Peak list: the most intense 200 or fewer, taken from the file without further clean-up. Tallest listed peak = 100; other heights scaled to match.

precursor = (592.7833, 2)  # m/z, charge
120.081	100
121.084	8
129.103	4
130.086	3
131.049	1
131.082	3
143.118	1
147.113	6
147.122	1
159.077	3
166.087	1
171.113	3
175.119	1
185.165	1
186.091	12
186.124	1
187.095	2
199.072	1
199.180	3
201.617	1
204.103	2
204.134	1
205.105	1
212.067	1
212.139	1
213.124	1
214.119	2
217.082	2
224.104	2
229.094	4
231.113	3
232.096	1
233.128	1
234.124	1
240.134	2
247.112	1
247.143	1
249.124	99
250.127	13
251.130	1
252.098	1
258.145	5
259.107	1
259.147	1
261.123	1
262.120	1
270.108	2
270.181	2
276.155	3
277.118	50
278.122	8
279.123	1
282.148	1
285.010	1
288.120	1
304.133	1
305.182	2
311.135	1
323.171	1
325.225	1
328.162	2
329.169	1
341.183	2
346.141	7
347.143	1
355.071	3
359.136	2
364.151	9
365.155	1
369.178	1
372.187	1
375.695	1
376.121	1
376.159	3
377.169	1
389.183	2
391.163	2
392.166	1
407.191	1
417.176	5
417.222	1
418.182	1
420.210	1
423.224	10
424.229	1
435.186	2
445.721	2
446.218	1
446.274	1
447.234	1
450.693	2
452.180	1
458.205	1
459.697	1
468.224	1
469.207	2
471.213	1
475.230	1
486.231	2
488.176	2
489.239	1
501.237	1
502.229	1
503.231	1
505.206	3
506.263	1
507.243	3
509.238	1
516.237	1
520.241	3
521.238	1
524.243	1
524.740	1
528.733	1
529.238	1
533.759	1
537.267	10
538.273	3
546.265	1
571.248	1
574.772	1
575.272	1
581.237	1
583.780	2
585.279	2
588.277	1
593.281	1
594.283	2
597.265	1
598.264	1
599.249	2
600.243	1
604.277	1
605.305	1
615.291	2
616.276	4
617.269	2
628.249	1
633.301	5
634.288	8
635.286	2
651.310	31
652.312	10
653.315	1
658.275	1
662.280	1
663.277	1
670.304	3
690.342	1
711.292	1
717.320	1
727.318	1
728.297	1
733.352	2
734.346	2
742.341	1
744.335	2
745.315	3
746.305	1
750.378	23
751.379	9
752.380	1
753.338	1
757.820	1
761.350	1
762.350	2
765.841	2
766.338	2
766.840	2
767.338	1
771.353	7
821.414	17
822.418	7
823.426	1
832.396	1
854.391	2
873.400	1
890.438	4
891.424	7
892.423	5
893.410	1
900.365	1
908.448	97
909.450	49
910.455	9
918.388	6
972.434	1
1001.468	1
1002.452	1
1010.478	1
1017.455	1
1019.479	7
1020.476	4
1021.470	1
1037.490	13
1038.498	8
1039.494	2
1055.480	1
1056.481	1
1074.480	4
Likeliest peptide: FESAVNNFEK, probability 99%
Chemical formula: C53H77N13O18; Monoisotopic mass: 1183.5510 Da; Mass error: +0.9 ppm; Cleavages seen: 9 of 9; From protein: Outer dynein arm-docking complex subunit 4 (ODAD4, Q96NG3); Measured neutral mass: 1183.552 Da; Order not shown by the fragments: none
Explained peaks:
120.08	Imm-F
121.08	Imm-F+i
129.10	y1-H2O
130.09	y1-NH3
131.08	internal-SA-CO
143.12	internal-AV-CO
147.11	y1
159.08	internal-SA
171.11	internal-AV
186.12	internal-VN-CO
199.07	internal-ES-H2O
214.12	internal-VN
217.08	internal-ES
229.09	internal-NN
234.12	internal-NF-CO
249.12	a2
250.13	a2+i
251.13	a2+2i
258.15	y2-H2O
259.11	b2-H2O
259.15	y2-H2O+i
262.12	internal-NF
270.11	internal-ESA-H2O
276.16	y2
277.12	b2
278.12	b2+i
279.12	b2+2i
288.12	internal-ESA
328.16	internal-VNN
346.14	b3-H2O
347.14	b3-H2O+i
364.15	b3
365.16	b3+i
372.19	internal-SAVN
375.70	y6²⁺
376.16	internal-NNF
391.16	internal-NFE
392.17	internal-NFE+i
407.19	a4
417.18	b4-H2O
418.18	b4-H2O+i
423.22	y3
424.23	y3+i
435.19	b4
445.72	y8-H2O²⁺
475.23	internal-VNNF
505.21	internal-NNFE
520.24	y4-NH3
537.27	y4
538.27	y4+i
583.78	prec-H2O²⁺
633.30	y5-H2O
634.29	y5-NH3
635.29	y5-NH3+i
651.31	y5
652.31	y5+i
653.32	y5+2i
733.35	y6-NH3
744.34	b7-H2O
745.32	b7-NH3
750.38	y6
751.38	y6+i
752.38	y6+2i
821.41	y7
822.42	y7+i
823.43	y7+2i
890.44	y8-H2O
891.42	y8-NH3
892.42	y8-NH3+i
908.45	y8
909.45	y8+i
910.46	y8+2i
1019.48	y9-H2O
1020.48	y9-H2O+i
1021.47	y9-H2O+2i
1037.49	y9
1038.50	y9+i
1039.49	y9+2i

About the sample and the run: The sample analysed here came from Homo sapiens. How were the ions fragmented? By HCD.